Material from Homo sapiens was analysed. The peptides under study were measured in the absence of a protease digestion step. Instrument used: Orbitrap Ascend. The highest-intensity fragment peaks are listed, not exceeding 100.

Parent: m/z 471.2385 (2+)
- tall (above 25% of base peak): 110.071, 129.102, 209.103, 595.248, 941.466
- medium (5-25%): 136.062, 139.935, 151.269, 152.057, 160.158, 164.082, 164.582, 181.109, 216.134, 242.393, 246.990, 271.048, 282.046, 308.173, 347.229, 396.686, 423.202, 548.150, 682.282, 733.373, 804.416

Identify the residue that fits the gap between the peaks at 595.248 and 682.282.
Spacing 87.034 -> serine (S), residue mass 87.032.

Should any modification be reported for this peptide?
The answer is no.

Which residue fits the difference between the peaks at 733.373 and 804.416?
It works out to 71.043, which fits alanine (A) (residue mass 71.037).

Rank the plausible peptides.
HAVDGDSKL
Match probability: 0.99

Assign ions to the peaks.
- immonium H, 110.071
- a2, 181.109
- b2, 209.103
- internal SK, 216.134
- b3, 308.173
- y3, 347.229
- b8-H2O^2+, 396.686
- b4, 423.202
- b6, 595.248
- b7, 682.282
- y7, 733.373
- y8, 804.416
- precursor, 941.466

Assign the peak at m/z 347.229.
For m/z 347.229, the assignment is y3: the last 3 residues (SKL), charge 1+.

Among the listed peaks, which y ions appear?
y3, y7 and y8.

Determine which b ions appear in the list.
b2, b3, b4, b6 and b7.